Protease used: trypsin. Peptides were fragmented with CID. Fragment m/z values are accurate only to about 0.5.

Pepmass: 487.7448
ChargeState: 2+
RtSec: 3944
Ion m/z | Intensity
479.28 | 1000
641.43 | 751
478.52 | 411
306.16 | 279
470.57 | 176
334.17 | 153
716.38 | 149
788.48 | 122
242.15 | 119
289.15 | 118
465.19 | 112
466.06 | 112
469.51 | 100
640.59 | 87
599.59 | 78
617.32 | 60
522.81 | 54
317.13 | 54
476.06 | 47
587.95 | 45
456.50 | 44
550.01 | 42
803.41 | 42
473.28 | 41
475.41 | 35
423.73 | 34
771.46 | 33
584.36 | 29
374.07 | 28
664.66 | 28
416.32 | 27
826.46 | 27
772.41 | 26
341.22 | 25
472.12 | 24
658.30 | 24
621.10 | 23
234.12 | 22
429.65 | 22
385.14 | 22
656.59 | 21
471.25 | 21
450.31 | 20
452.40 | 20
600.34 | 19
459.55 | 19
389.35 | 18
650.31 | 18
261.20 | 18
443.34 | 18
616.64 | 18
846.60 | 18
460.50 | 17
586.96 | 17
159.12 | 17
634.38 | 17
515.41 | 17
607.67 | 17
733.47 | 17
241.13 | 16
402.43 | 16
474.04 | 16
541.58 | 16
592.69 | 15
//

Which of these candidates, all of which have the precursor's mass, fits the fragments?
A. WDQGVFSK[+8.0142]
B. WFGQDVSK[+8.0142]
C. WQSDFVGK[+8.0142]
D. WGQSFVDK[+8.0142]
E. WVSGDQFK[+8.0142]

The answer is WFGQDVSK[+8.0142], option B. Matches (b and y ions) = 4 for A, 9 for B, 3 for C, 2 for D and 1 for E.

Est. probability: 0.99
Fragment assignments: y2 242.15, a2 306.16, b2 334.17, y3 341.22, y4 456.50, p-H2O++ 478.52, y5 584.36, b5-NH3 617.32, y6 641.43, b6-NH3 716.38, y7-NH3 771.46, y7 788.48, b7-NH3 803.41